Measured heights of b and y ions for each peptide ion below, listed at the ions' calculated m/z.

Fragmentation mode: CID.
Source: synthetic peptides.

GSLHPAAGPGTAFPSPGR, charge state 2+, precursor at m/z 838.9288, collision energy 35
```text
258.145; I=1 [b3]
329.193; I=1 [y3]
394.706; I=1 [b9^2]
395.204; I=19 [b4]
416.225; I=1 [y4]
423.217; I=1 [b10^2]
445.230; I=1 [y9^2]
492.257; I=1 [b5]
493.756; I=1 [y10^2]
509.259; I=1 [b12^2]
513.278; I=10 [y5]
522.267; I=1 [y11^2]
557.786; I=1 [y12^2]
563.294; I=3 [b6]
593.304; I=1 [y13^2]
631.320; I=1 [b14^2]
634.331; I=10 [b7]
641.831; I=12 [y14^2]
660.346; I=5 [y6]
674.836; I=1 [b15^2]
691.352; I=7 [b8]
710.360; I=10 [y15^2]
731.383; I=3 [y7]
751.873; I=1 [b17^2]
766.902; I=1 [y16^2]
788.405; I=1 [b9]
810.418; I=1 [y17^2]
832.431; I=1 [y8]
845.426; I=1 [b10]
889.453; I=1 [y9]
946.474; I=2 [b11]
986.505; I=13 [y10]
1017.511; I=4 [b12]
1043.527; I=23 [y11]
1114.564; I=10 [y12]
1164.580; I=10 [b13]
1185.601; I=7 [y13]
1261.632; I=1 [b14]
1282.654; I=100 [y14]
1348.664; I=3 [b15]
1419.713; I=1 [y15]
1502.739; I=1 [b17]
```

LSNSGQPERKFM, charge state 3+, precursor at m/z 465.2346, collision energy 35
```text
150.058; I=1 [y1]
201.123; I=13 [b2]
213.114; I=1 [y3^2]
291.165; I=1 [y4^2]
297.127; I=3 [y2]
315.166; I=1 [b3]
402.198; I=3 [b4]
404.213; I=5 [y6^2]
425.222; I=4 [y3]
459.220; I=12 [b5]
468.242; I=1 [y7^2]
485.241; I=1 [b9^2]
496.753; I=18 [y8^2]
540.269; I=23 [y9^2]
549.289; I=2 [b10^2]
581.323; I=2 [y4]
587.278; I=2 [b6]
597.290; I=100 [y10^2]
622.823; I=9 [b11^2]
640.806; I=66 [y11^2]
684.331; I=1 [b7]
710.365; I=1 [y5]
807.418; I=3 [y6]
813.374; I=1 [b8]
935.477; I=1 [y7]
992.498; I=1 [y8]
```

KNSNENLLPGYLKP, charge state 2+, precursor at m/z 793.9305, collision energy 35
```text
243.145; I=1 [b2]
244.166; I=3 [y2]
330.177; I=1 [b3]
357.250; I=1 [y3]
394.239; I=1 [y7^2]
400.698; I=1 [b7^2]
444.220; I=1 [b4]
457.241; I=1 [b8^2]
505.767; I=1 [b9^2]
520.313; I=1 [y4]
534.278; I=1 [b10^2]
572.324; I=1 [y10^2]
573.263; I=3 [b5]
577.334; I=2 [y5]
615.809; I=6 [b11^2]
629.346; I=1 [y11^2]
672.351; I=20 [b12^2]
674.387; I=45 [y6]
687.306; I=3 [b6]
729.883; I=2 [y13^2]
736.399; I=6 [b13^2]
787.471; I=1 [y7]
800.390; I=4 [b7]
900.555; I=3 [y8]
913.474; I=100 [b8]
1010.527; I=3 [b9]
1014.598; I=5 [y9]
1067.548; I=4 [b10]
1143.641; I=1 [y10]
1230.611; I=20 [b11]
1257.684; I=1 [y11]
1343.695; I=57 [b12]
1344.716; I=30 [y12]
1458.759; I=6 [y13]
1471.790; I=3 [b13]
```

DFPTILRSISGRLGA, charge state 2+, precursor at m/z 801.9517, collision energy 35
```text
260.160; I=1 [y3]
263.103; I=1 [b2]
337.203; I=1 [y7^2]
360.155; I=1 [b3]
416.262; I=1 [y4]
422.240; I=1 [b7^2]
458.770; I=1 [y9^2]
461.203; I=1 [b4]
465.756; I=1 [b8^2]
473.283; I=1 [y5]
515.312; I=1 [y10^2]
522.298; I=1 [b9^2]
560.315; I=1 [y6]
571.854; I=1 [y11^2]
574.287; I=1 [b5]
594.325; I=1 [b11^2]
622.378; I=1 [y12^2]
670.904; I=4 [y13^2]
672.375; I=2 [b12^2]
673.399; I=1 [y7]
687.371; I=1 [b6]
728.917; I=1 [b13^2]
744.438; I=100 [y14^2]
757.428; I=3 [b14^2]
760.431; I=2 [y8]
843.472; I=1 [b7]
916.532; I=1 [y9]
930.504; I=1 [b8]
1029.616; I=1 [y10]
1043.588; I=1 [b9]
1130.620; I=1 [b10]
1142.700; I=1 [y11]
1187.642; I=1 [b11]
1243.748; I=1 [y12]
1340.801; I=1 [y13]
1343.743; I=1 [b12]
1456.827; I=1 [b13]
```

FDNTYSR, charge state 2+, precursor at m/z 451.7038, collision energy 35
```text
175.119; I=4 [y1]
262.151; I=17 [y2]
263.103; I=50 [b2]
320.656; I=1 [y5^2]
377.146; I=8 [b3]
378.170; I=2 [y6^2]
425.214; I=44 [y3]
478.193; I=12 [b4]
526.262; I=25 [y4]
640.305; I=100 [y5]
641.257; I=36 [b5]
728.289; I=1 [b6]
755.332; I=19 [y6]
```

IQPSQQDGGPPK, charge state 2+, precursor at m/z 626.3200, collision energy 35
```text
242.150; I=18 [b2]
244.166; I=1 [y2]
339.203; I=1 [b3]
341.218; I=1 [y3]
398.240; I=1 [y4]
426.235; I=1 [b4]
455.261; I=2 [y5]
457.222; I=1 [y9^2]
505.749; I=92 [y10^2]
554.293; I=1 [b5]
569.778; I=3 [y11^2]
570.288; I=3 [y6]
682.352; I=1 [b6]
698.347; I=1 [y7]
797.379; I=1 [b7]
826.405; I=1 [y8]
854.400; I=1 [b8]
911.422; I=1 [b9]
913.437; I=1 [y9]
1008.474; I=1 [b10]
1010.490; I=100 [y10]
1105.527; I=1 [b11]
```

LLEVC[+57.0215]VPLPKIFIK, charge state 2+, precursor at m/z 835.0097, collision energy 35
```text
260.197; I=2 [y2]
356.218; I=5 [b3]
407.265; I=3 [y3]
429.794; I=1 [y7^2]
455.286; I=4 [b4]
478.321; I=2 [y8^2]
520.349; I=2 [y4]
575.339; I=2 [b10^2]
607.870; I=4 [y10^2]
615.317; I=9 [b5]
631.881; I=1 [b11^2]
657.404; I=14 [y11^2]
705.415; I=4 [b12^2]
714.385; I=12 [b6]
721.926; I=20 [y12^2]
745.497; I=16 [y6]
761.957; I=9 [b13^2]
778.468; I=8 [y13^2]
811.438; I=5 [b7]
858.581; I=2 [y7]
924.522; I=5 [b8]
955.634; I=100 [y8]
1021.575; I=1 [b9]
1054.702; I=20 [y9]
1149.670; I=1 [b10]
1214.733; I=25 [y10]
1262.754; I=4 [b11]
1313.801; I=6 [y11]
1409.823; I=3 [b12]
1442.844; I=1 [y12]
1522.907; I=7 [b13]
```

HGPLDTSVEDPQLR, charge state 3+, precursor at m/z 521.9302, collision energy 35
```text
175.119; I=4 [y1]
195.088; I=1 [b2]
208.634; I=1 [y3^2]
257.161; I=14 [y4^2]
260.629; I=1 [b5^2]
288.203; I=6 [y2]
292.140; I=1 [b3]
311.153; I=1 [b6^2]
314.674; I=12 [y5^2]
354.669; I=7 [b7^2]
379.196; I=14 [y6^2]
404.203; I=38 [b8^2]
405.224; I=5 [b4]
416.262; I=3 [y3]
428.730; I=26 [y7^2]
468.725; I=38 [b9^2]
472.246; I=7 [y8^2]
513.314; I=46 [y4]
520.251; I=1 [b5]
526.238; I=1 [b10^2]
574.765; I=2 [b11^2]
580.283; I=1 [y10^2]
621.299; I=9 [b6]
628.341; I=60 [y5]
636.825; I=1 [y11^2]
638.794; I=3 [b12^2]
685.352; I=1 [y12^2]
695.336; I=16 [b13^2]
708.331; I=29 [b7]
757.384; I=100 [y6]
807.400; I=29 [b8]
856.452; I=8 [y7]
936.442; I=5 [b9]
943.484; I=1 [y8]
1051.469; I=4 [b10]
1148.522; I=1 [b11]
1276.580; I=1 [b12]
```

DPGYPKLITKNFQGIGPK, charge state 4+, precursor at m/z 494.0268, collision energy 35
```text
147.113; I=1 [y1]
151.097; I=1 [y3^2]
207.639; I=1 [y4^2]
213.087; I=3 [b2]
236.150; I=1 [y5^2]
244.166; I=1 [y2]
270.108; I=2 [b3]
300.179; I=1 [y6^2]
301.187; I=2 [y3]
329.663; I=2 [b6^2]
330.191; I=1 [y9^3]
363.873; I=1 [y10^3]
371.882; I=1 [b10^3]
373.713; I=1 [y7^2]
386.205; I=1 [b7^2]
401.568; I=2 [y11^3]
414.271; I=1 [y4]
430.735; I=1 [y8^2]
433.172; I=7 [b4]
439.263; I=6 [y12^3]
442.747; I=2 [b8^2]
471.293; I=6 [y5]
481.961; I=4 [y13^3]
493.271; I=1 [b9^2]
501.605; I=1 [b13^3]
514.312; I=35 [y14^3]
520.612; I=1 [b14^3]
530.225; I=1 [b5]
545.306; I=18 [y10^2]
558.307; I=1 [b15^3]
568.666; I=10 [y15^3]
577.314; I=2 [b16^3]
587.673; I=100 [y16^3]
599.351; I=1 [y6]
601.848; I=11 [y11^2]
609.665; I=2 [b17^3]
614.340; I=2 [b11^2]
620.024; I=5 [y17^3]
658.320; I=13 [b6]
658.390; I=13 [y12^2]
687.874; I=1 [b12^2]
722.438; I=1 [y13^2]
746.420; I=1 [y7]
770.964; I=5 [y14^2]
771.404; I=5 [b7]
780.414; I=1 [b14^2]
836.956; I=1 [b15^2]
852.496; I=1 [y15^2]
860.462; I=1 [y8]
884.488; I=1 [b8]
985.535; I=1 [b9]
1089.605; I=1 [y10]
1202.689; I=1 [y11]
1315.773; I=1 [y12]
```

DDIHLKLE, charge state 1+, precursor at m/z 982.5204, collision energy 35
```text
344.145; I=1 [b3]
389.239; I=6 [y3]
481.204; I=44 [b4]
502.324; I=9 [y4]
594.288; I=97 [b5]
639.382; I=14 [y5]
722.383; I=62 [b6]
752.466; I=65 [y6]
835.467; I=100 [b7]
867.493; I=22 [y7]
```

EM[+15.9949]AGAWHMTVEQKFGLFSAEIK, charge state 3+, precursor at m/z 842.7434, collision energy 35
```text
260.197; I=12 [y2]
274.158; I=1 [y5^2]
277.085; I=28 [b2]
348.122; I=4 [b3]
389.239; I=2 [y3]
400.163; I=6 [b7^2]
404.234; I=5 [y7^2]
405.144; I=8 [b4]
460.277; I=5 [y4]
465.683; I=4 [b8^2]
476.181; I=5 [b5]
506.279; I=14 [y9^2]
516.207; I=7 [b9^2]
547.309; I=15 [y5]
570.327; I=7 [y10^2]
630.263; I=8 [b11^2]
634.356; I=28 [y11^2]
694.292; I=35 [b12^2]
694.377; I=35 [y6]
698.877; I=14 [y12^2]
748.411; I=9 [y13^2]
758.340; I=32 [b13^2]
799.319; I=100 [b7]
807.461; I=45 [y7]
860.385; I=17 [b15^2]
864.455; I=52 [y15^2]
864.483; I=52 [y8]
930.360; I=10 [b8]
932.985; I=10 [y16^2]
990.461; I=12 [b17^2]
1011.551; I=85 [y9]
1031.407; I=10 [b9]
1033.977; I=32 [b18^2]
1061.543; I=11 [y18^2]
1069.495; I=25 [b19^2]
1125.572; I=64 [y20^2]
1130.476; I=15 [b10]
1134.017; I=55 [b20^2]
1139.646; I=18 [y10]
1190.559; I=2 [b21^2]
1259.518; I=16 [b11]
1267.704; I=13 [y11]
1387.577; I=15 [b12]
1396.747; I=4 [y12]
1596.863; I=1 [y14]
```

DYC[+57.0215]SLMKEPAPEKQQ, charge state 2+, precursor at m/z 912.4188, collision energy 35
```text
275.135; I=3 [y2]
279.098; I=3 [b2]
399.211; I=1 [y7^2]
403.230; I=15 [y3]
439.128; I=8 [b3]
514.215; I=2 [b8^2]
526.160; I=3 [b4]
532.273; I=3 [y4]
593.300; I=6 [y10^2]
598.260; I=1 [b10^2]
629.325; I=86 [y5]
639.244; I=16 [b5]
649.842; I=2 [y11^2]
693.358; I=7 [y12^2]
700.362; I=13 [y6]
711.307; I=2 [b12^2]
770.285; I=22 [b6]
773.374; I=28 [y13^2]
775.355; I=4 [b13^2]
797.415; I=100 [y7]
839.384; I=84 [b14^2]
854.905; I=84 [y14^2]
898.380; I=6 [b7]
926.458; I=10 [y8]
1027.422; I=85 [b8]
1054.553; I=40 [y9]
1124.475; I=5 [b9]
1185.593; I=37 [y10]
1195.512; I=66 [b10]
1292.565; I=2 [b11]
1298.677; I=6 [y11]
1385.709; I=9 [y12]
1421.608; I=13 [b12]
1545.740; I=1 [y13]
1549.703; I=20 [b13]
1677.761; I=1 [b14]
```

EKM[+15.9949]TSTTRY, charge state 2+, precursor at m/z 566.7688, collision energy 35
```text
182.081; I=2 [y1]
258.145; I=9 [b2]
297.134; I=1 [b5^2]
314.158; I=1 [y5^2]
338.182; I=8 [y2]
347.657; I=1 [b6^2]
398.181; I=1 [b7^2]
405.180; I=15 [b3]
438.200; I=5 [y7^2]
439.230; I=21 [y3]
476.232; I=46 [b8^2]
502.247; I=48 [y8^2]
506.228; I=7 [b4]
540.278; I=48 [y4]
593.260; I=2 [b5]
627.310; I=39 [y5]
694.308; I=2 [b6]
728.357; I=75 [y6]
795.355; I=1 [b7]
875.393; I=100 [y7]
951.456; I=2 [b8]
1003.488; I=1 [y8]
```